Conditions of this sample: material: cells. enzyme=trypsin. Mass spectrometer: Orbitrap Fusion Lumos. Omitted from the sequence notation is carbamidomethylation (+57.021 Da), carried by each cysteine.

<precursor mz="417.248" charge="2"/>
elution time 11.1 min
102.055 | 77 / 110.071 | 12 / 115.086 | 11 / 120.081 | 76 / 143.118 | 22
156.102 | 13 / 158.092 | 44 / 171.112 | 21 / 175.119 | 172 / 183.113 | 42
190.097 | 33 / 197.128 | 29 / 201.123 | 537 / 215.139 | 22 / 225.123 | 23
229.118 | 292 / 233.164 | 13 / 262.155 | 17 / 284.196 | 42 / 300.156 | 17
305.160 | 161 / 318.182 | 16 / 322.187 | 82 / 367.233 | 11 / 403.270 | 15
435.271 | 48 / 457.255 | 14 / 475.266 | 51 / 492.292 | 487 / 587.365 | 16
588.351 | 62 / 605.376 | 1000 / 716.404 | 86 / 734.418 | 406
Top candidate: VELGLFR
Estimated confidence: 0.99
Elemental formula: C39H64N10O10 | Monoisotopic mass: 832.4807 Da | Share of listed intensity explained: 93% | Measured neutral mass: 832.481 Da | Stretches of unproven order: none
Marked peaks: 102.055 [E immonium], 120.081 [F immonium], 143.118 [internal LG-CO], 158.092 [y(1)-NH3], 171.112 [internal LG], 175.119 [y(1)], 201.123 [a(2)], 229.118 [b(2)], 284.196 [internal LGL], 300.156 [internal ELG], 305.160 [y(2)-NH3], 318.182 [internal GLF], 322.187 [y(2)], 435.271 [y(3)], 475.266 [y(4)-NH3], 492.292 [y(4)], 588.351 [y(5)-NH3], 605.376 [y(5)], 716.404 [y(6)-H2O], 734.418 [y(6)]